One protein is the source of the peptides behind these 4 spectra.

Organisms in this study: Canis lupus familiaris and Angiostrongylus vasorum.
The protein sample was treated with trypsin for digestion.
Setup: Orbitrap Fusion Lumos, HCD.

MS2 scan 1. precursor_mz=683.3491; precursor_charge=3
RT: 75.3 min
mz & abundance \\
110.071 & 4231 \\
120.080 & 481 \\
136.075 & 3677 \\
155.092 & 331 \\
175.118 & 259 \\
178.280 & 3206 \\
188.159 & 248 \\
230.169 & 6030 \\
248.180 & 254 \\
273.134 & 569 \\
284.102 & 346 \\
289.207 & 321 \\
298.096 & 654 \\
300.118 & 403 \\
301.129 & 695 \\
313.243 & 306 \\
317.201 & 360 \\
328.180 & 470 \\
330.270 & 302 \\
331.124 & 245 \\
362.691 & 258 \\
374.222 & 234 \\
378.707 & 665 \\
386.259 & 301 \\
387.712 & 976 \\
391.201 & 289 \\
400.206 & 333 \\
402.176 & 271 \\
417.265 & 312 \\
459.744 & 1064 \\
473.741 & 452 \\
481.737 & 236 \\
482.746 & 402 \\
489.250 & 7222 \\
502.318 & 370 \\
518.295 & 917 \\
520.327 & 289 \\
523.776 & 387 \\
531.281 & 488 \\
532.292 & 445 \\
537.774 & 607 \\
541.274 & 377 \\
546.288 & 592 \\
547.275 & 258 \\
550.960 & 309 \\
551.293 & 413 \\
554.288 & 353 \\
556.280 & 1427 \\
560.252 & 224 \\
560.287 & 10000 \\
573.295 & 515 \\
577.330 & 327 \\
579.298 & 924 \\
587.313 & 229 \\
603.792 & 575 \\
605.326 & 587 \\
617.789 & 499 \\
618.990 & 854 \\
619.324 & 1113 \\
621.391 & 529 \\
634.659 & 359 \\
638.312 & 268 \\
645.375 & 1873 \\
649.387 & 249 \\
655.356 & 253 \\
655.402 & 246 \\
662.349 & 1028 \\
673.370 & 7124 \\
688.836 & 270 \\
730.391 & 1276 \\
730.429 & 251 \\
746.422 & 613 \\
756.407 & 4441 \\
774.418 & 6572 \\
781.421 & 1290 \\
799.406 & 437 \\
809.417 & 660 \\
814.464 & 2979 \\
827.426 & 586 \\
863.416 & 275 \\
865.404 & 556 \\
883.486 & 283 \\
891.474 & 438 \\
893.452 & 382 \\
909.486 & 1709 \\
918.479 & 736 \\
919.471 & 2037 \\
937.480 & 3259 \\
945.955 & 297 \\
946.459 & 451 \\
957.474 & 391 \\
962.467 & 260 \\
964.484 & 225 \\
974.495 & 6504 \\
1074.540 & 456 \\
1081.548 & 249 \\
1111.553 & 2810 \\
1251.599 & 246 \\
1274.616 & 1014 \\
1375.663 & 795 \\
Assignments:
110.071 → imm(H)
120.080 → imm(F)
136.075 → imm(Y)
230.169 → intact tag
273.134 → int YH-CO
289.207 → a1+
298.096 → int HC[Carbamidomethyl]
301.129 → int YH
317.201 → b1+
374.222 → b2+
402.176 → int TYH
489.250 → b3+
502.318 → int K[TMT6plex]SG
518.295 → int C[Carbamidomethyl]K[TMT6plex]
532.292 → a4+
537.774 → b8++
547.275 → y7-H2O++
556.280 → y7++
560.287 → b4+
587.313 → int C[Carbamidomethyl]K[TMT6plex]S-H2O
605.326 → int C[Carbamidomethyl]K[TMT6plex]S
617.789 → b9++
645.375 → a5+
649.387 → int K[TMT6plex]SGF
655.356 → b5-H2O+
662.349 → int C[Carbamidomethyl]K[TMT6plex]SG
673.370 → b5+
746.422 → a6+
756.407 → b6-H2O+
774.418 → b6+
814.464 → y5+
909.486 → a7+
919.471 → b7-H2O+
937.480 → b7+
957.474 → y6-NH3+
974.495 → y6+
1074.540 → b8+
1111.553 → y7+
1274.616 → y8+
1375.663 → y9+
Ranked matches:
  [TMT6plex]-SGDAITYHC[Carbamidomethyl]K[TMT6plex]SGFF (99%)

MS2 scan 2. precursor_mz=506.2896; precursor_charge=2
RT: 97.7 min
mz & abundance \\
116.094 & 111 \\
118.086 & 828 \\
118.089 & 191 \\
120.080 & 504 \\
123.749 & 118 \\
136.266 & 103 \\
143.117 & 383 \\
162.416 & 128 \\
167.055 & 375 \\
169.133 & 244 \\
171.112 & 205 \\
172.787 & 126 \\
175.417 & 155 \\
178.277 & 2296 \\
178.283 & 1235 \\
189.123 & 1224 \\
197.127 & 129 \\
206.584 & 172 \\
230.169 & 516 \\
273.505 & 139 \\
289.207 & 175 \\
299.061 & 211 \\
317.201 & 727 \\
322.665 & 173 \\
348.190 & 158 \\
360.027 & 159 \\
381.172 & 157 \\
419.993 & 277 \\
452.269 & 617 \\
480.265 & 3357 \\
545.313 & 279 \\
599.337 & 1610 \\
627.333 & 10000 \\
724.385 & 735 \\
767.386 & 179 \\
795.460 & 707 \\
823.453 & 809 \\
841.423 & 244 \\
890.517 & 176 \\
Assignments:
118.086 → y1+
120.080 → imm(F)
169.133 → int PV-CO
171.112 → y2-H2O+
189.123 → y2+
197.127 → int PV
230.169 → intact tag
289.207 → a1+
317.201 → b1+
452.269 → a2+
480.265 → b2+
599.337 → a3+
627.333 → b3+
724.385 → b4+
795.460 → a5+
823.453 → b5+
Ranked matches:
  [TMT6plex]-SYFPVAV (99%)

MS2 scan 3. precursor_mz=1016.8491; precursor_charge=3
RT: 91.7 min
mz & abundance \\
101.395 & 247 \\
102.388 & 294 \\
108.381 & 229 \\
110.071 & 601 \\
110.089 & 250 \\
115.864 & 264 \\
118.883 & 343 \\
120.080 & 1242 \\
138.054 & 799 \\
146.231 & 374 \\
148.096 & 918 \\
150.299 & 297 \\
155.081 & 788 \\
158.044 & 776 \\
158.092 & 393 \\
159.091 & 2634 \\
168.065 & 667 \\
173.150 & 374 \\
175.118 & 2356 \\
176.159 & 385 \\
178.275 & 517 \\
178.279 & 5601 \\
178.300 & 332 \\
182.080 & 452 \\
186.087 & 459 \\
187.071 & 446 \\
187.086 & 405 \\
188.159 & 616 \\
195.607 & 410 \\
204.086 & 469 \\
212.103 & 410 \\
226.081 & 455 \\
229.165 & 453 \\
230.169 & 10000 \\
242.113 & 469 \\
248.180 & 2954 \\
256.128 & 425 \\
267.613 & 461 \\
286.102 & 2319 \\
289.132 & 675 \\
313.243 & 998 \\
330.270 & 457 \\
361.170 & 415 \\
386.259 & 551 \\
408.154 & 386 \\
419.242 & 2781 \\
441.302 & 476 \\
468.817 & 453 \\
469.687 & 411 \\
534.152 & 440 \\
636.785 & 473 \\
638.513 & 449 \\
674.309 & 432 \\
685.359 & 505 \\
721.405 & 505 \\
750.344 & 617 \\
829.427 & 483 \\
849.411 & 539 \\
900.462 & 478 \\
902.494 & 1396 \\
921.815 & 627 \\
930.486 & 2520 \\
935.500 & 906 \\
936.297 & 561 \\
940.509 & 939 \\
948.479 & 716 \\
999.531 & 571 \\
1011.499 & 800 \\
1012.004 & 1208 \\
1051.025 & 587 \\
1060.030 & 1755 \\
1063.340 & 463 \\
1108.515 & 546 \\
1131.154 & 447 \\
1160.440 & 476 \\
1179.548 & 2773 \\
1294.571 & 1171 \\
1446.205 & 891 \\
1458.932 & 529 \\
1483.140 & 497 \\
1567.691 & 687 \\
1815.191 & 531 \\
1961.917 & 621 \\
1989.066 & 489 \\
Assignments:
158.092 → y1-NH3+
159.091 → imm(W)
175.118 → y1+
230.169 → intact tag
289.132 → y2-NH3+
419.242 → y3+
750.344 → y6+
849.411 → y7+
902.494 → a5+
930.486 → b5+
935.500 → b11++
940.509 → int PPK[TMT6plex]C[Carbamidomethyl]LD
948.479 → y8+
1011.499 → y15++
1012.004 → y15++ iso1
1051.025 → b13++
1060.030 → y16++
1108.515 → y9+
1179.548 → y10+
1294.571 → y11+
1567.691 → y13+
Ranked matches:
  [TMT6plex]-GQWTK[Succinyl]PPK[TMT6plex]C[Carbamidomethyl]LDAC[Carbamidomethyl]VVSEDIMR (90%)

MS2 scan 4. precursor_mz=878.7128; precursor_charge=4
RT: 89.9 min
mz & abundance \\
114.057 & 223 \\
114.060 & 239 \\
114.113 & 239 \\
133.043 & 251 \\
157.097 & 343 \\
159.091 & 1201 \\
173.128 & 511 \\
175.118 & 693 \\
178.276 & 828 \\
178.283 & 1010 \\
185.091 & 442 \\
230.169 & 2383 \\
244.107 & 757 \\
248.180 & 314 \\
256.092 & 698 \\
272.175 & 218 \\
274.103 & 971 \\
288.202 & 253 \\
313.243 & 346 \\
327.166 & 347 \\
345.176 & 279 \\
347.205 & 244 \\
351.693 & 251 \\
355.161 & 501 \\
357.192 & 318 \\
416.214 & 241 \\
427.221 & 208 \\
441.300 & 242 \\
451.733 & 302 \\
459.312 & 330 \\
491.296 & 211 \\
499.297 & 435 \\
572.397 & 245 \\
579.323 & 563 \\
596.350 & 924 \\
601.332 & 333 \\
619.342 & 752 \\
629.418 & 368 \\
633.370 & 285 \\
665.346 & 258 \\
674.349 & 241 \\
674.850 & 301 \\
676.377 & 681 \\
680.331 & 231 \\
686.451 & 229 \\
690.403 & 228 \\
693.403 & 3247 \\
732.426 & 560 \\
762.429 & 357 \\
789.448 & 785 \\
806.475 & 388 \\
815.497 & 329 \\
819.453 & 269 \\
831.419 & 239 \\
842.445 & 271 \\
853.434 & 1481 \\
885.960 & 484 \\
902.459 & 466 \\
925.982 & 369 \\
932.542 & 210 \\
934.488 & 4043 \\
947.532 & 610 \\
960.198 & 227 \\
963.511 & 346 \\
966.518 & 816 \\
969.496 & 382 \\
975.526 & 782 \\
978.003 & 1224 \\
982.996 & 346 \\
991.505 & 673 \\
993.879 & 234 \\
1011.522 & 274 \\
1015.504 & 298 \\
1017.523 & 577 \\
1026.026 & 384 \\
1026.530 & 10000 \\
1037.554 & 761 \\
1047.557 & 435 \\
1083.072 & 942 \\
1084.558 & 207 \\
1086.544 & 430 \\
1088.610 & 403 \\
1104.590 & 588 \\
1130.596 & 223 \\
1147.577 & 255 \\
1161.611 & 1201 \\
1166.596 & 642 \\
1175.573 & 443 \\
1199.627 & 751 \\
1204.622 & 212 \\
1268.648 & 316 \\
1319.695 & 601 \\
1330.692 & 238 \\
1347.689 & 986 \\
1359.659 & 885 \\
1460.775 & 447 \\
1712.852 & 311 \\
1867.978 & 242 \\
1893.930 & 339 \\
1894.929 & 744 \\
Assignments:
133.043 → imm(C(cam))
157.097 → int PS-CO
159.091 → imm(W)
175.118 → y1+
185.091 → int PS
230.169 → intact tag
244.107 → int GW
256.092 → b3-H2O+
274.103 → b3+
288.202 → y2+
347.205 → y6++
355.161 → b4-H2O+
357.192 → int LGW
427.221 → y7++
441.300 → int TK[TMT6plex]-H2O
459.312 → int TK[TMT6plex]
499.297 → y4+
572.397 → int TK[TMT6plex]L
579.323 → y5-NH3+
596.350 → y5+
601.332 → int C[Carbamidomethyl]TK[TMT6plex]-H2O
619.342 → int C[Carbamidomethyl]TK[TMT6plex]
629.418 → int TK[TMT6plex]LG
665.346 → b10-H2O++
674.349 → b10++
674.850 → b10++ iso1
676.377 → y6-NH3+
693.403 → y6+
732.426 → int C[Carbamidomethyl]TK[TMT6plex]L
762.429 → y11++
831.419 → int PSC[Carbamidomethyl]K[TMT6plex]E
842.445 → y12++
853.434 → y7+
885.960 → y13++
902.459 → int PSC[Carbamidomethyl]K[TMT6plex]EA
925.982 → y14-NH3++
934.488 → y14++
960.198 → y21+++
963.511 → a7+
966.518 → y8+
969.496 → y15-NH3++
978.003 → y15++
991.505 → b7+
993.879 → y22+++
1017.523 → y16-H2O++
1026.530 → y16++
1037.554 → y9+
1083.072 → y17++
1104.590 → b8+
1161.611 → b9+
1166.596 → y10+
1204.622 → y19++
1319.695 → a10+
1347.689 → b10+
1460.775 → b11+
1867.978 → y14+
Ranked matches:
  GDTVC[Carbamidomethyl]TK[TMT6plex]LGWIPSPSC[Carbamidomethyl]K[TMT6plex]EALC[Carbamidomethyl]PPPNIR (99%)

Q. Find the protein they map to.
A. Complement factor H (CFH, A0A8C0S2A6, Canis lupus).

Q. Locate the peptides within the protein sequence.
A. GDTVCTKLGWIPSPSCKEALCPPPNIR (247-273), SGDAITYHCKSGFF (286-299), SYFPVAV (341-347), GQWTKPPKCLDACVVSEDIMR (1159-1179).

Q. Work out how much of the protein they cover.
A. 69 of 1233 residues, which is 6%.